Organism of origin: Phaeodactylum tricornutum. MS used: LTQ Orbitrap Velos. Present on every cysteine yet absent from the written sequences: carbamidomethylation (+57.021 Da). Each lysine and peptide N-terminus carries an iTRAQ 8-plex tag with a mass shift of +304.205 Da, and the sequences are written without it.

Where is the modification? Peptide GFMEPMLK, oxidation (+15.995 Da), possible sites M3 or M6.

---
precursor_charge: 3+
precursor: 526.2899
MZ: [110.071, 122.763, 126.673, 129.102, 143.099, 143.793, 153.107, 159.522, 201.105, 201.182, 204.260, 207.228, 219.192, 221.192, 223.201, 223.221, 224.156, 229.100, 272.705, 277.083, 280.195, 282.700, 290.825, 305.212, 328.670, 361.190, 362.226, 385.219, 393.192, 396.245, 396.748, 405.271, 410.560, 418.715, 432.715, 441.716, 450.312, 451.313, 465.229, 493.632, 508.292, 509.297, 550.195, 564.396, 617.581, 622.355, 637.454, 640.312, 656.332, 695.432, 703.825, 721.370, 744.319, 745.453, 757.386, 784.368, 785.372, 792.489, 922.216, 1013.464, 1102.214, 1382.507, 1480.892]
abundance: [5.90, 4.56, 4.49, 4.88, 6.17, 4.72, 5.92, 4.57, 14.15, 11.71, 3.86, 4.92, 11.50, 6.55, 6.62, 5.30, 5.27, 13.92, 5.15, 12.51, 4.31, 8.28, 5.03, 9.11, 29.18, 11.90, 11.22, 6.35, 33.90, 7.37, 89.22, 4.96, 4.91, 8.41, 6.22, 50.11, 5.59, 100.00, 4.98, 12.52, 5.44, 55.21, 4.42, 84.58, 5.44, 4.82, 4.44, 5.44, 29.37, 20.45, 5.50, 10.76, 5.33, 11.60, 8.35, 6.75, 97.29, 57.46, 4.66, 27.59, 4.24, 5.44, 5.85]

The site of modification is M3; the peptide is GFM[+15.9949]EPMLK. It is M3, and not M6, that fits y_4(2+) at 396.748, b_4 at 785.372 and y_4 at 792.489.

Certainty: 99%
Assigned peaks: 201.105 -> int PM-CO, 229.100 -> int PM, 277.083 -> int M[+15.9949]E, 282.700 -> y_2(2+), 305.212 -> intact tag, 362.226 -> b_1, 396.748 -> y_4(2+), 451.313 -> y_1, 509.297 -> b_2, 564.396 -> y_2, 656.332 -> b_3, 695.432 -> y_3, 721.370 -> b_4-CH4SO, 757.386 -> a_4, 785.372 -> b_4, 792.489 -> y_4, 1013.464 -> b_6